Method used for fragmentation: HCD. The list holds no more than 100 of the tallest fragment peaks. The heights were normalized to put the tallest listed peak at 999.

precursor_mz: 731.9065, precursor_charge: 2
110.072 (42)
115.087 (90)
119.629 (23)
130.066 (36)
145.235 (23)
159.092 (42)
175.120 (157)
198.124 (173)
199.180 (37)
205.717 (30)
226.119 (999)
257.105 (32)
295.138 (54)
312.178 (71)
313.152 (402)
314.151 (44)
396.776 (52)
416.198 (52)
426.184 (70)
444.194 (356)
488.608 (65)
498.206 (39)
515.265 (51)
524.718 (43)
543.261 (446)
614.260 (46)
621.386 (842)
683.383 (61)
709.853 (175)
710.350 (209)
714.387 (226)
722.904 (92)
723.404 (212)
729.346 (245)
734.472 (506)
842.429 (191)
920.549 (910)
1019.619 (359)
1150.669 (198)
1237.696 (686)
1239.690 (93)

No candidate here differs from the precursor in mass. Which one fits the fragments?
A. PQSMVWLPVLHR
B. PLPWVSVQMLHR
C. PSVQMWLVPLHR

Best fit: A

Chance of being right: 99%
Fragment assignments: Imm-H 110.072, Imm-W 159.092, y1 175.120, a2 198.124, b2 226.119, b3-H2O 295.138, y2 312.178, b3 313.152, a4 416.198, b4-H2O 426.184, b4 444.194, a5 515.265, b5 543.261, y5 621.386, y11²⁺ 683.383, prec-H2O²⁺ 722.904, b6 729.346, y6 734.472, b7 842.429, y7 920.549, y8 1019.619, y9 1150.669, y10 1237.696